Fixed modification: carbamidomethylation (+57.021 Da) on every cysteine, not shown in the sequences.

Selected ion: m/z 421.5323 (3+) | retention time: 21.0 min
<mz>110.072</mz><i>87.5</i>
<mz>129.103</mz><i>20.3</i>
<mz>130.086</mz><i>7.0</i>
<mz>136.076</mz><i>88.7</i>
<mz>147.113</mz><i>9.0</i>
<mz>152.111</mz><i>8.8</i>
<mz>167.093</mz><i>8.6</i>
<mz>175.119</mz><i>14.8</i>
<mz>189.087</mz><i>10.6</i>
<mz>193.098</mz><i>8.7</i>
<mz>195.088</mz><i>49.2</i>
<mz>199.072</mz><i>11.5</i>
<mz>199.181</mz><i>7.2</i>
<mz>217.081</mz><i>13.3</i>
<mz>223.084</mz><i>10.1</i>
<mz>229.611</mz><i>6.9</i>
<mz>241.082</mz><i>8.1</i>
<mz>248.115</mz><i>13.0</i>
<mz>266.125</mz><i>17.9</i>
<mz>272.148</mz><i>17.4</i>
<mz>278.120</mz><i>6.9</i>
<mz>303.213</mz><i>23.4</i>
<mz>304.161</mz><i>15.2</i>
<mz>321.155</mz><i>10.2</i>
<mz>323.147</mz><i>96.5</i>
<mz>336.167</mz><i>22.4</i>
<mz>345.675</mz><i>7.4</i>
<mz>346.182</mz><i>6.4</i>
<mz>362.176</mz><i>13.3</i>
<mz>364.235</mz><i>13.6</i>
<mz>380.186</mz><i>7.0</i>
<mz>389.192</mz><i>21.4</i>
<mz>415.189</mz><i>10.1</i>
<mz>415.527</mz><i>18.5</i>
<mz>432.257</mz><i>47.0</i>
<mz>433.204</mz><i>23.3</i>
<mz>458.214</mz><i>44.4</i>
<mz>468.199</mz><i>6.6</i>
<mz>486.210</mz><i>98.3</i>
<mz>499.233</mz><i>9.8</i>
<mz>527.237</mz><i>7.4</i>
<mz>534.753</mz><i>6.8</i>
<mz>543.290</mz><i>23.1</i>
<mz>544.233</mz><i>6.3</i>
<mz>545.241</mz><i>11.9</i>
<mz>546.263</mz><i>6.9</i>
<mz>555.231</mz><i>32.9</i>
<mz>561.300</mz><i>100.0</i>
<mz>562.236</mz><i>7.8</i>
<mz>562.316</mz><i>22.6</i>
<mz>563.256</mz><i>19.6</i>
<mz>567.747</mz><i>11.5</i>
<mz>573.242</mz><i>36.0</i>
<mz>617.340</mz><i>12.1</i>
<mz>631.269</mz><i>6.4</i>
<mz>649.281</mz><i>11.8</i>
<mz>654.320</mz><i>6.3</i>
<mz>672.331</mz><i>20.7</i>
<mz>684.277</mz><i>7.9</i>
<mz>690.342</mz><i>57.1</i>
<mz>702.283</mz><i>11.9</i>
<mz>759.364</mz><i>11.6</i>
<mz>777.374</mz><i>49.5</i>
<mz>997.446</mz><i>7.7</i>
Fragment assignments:
561.300: y(4)
486.210: b(5)
323.147: b(4)
136.076: imm. Y
110.072: imm. H
690.342: y(5)
777.374: y(6)
195.088: b(2)
432.257: y(3)
458.214: a(5)
573.242: b(6)
555.231: b(6)-H2O
303.213: y(2)
543.290: y(4)-H2O
389.192: y(6)++
672.331: y(5)-H2O
129.103: y(1)-H2O
415.527: precursor-H2O+++
266.125: b(3)
272.148: y(4)-H2O++
217.081: internal-SE
248.115: b(3)-H2O
702.283: b(7)
759.364: y(6)-H2O
199.072: internal-SE-H2O
189.087: internal-SE-CO
499.233: y(8)++
147.113: y(1)
152.111: y(2)++
167.093: a(2)
684.277: b(7)-H2O
345.675: y(5)++
380.186: y(6)-H2O++
130.086: y(1)-NH3
278.120: b(6)-H2O++
534.753: y(9)++
468.199: b(5)-H2O
544.233: internal-EEER
Peptide: HGAGYSEEERK - 0.99
Mods: none; Elemental formula: C52H79N17O20; From protein: Guanine nucleotide-binding protein subunit alpha-15 (GNA15, P30679); Residues the ladder does not order: H1-G2

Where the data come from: The sample is from Homo sapiens. Fragmentation | HCD.